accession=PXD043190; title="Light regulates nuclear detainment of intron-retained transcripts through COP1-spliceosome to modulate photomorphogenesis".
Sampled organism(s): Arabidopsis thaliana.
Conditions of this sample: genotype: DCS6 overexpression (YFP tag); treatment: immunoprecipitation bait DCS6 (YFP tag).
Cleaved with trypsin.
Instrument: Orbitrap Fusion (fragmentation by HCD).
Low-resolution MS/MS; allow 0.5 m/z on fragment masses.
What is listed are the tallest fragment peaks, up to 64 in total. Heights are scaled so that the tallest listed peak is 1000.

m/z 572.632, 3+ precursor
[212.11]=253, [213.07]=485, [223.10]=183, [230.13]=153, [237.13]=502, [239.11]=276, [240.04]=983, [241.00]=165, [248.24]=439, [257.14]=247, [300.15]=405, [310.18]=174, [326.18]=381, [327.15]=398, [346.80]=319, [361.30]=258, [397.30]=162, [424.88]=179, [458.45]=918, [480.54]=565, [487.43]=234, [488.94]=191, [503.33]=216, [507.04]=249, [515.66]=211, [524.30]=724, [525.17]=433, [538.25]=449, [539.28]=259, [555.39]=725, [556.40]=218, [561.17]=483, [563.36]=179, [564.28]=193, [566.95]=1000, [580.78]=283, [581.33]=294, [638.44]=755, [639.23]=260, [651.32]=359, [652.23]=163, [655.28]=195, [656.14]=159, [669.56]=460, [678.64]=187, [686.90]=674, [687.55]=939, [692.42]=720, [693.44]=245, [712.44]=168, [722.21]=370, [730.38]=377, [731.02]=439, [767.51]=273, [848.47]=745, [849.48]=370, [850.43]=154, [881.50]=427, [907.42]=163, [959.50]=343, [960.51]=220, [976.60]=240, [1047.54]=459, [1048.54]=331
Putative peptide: QQSPDIAQGVHGHLTK (0.99)
Share of listed intensity explained: 50%
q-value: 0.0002
What each peak is: 230.13: y2-H2O, 239.11: b2-H2O, 248.24: y2, 257.14: b2, 346.80: y6(2+), 361.30: y3, 424.88: y8(2+), 458.45: y13(3+), 487.43: y14(3+), 488.94: y9(2+), 524.30: y10(2+) or b15(3+), 555.39: y5, 556.40: y5 isotope, 566.95: p-H2O(3+), 580.78: y11(2+), 638.44: y12(2+), 651.32: b6-H2O, 652.23: b6-H2O isotope, 678.64: b13(2+) or y13-NH3(2+), 686.90: y13(2+), 692.42: y6, 693.44: y6 isotope, 712.44: a7, 730.38: y14(2+), 848.47: y8, 849.48: y8 isotope, 976.60: y9, 1047.54: y10, 1048.54: y10 isotope